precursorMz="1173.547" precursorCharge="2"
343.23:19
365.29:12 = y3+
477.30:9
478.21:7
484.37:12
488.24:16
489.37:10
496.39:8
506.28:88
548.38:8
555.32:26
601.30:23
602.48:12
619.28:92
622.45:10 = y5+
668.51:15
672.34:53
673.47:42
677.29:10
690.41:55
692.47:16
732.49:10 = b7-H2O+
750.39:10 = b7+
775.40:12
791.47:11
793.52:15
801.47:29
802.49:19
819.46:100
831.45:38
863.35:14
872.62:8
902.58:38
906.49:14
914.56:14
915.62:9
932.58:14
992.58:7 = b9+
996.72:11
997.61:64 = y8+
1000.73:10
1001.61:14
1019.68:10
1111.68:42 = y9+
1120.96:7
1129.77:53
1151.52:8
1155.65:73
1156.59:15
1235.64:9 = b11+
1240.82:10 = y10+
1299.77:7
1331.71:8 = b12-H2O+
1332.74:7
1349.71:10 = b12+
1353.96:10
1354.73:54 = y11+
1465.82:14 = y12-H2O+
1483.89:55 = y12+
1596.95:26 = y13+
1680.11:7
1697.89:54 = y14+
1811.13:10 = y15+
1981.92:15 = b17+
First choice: AEGDYITLENENPYDEQPLK[Label:13C(6)15N(2)] (99%)
Mods: a heavy SILAC label on K20; Formula: C96[13C]6H152N22[15N]2O39; Calculated monoisotopic mass: 2345.0791 Da; Bonds covered: 10 of 19; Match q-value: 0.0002; Source protein: Nicotinate phosphoribosyltransferase (nadC, A0A0H3K9A0); Order not shown by the fragments: A1-Y5, P13-D15, E16-Q17, P18-K20

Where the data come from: Species: Staphylococcus aureus subsp. aureus str. Newman. Sample details: strain: Newman; material: cells; medium: chemically defined medium without methionine; treatment: methionine addition after methionine deprivation; dose: 10 mM methionine. Digestion was done with trypsin. MS2 resolution: low (0.5 m/z tolerance).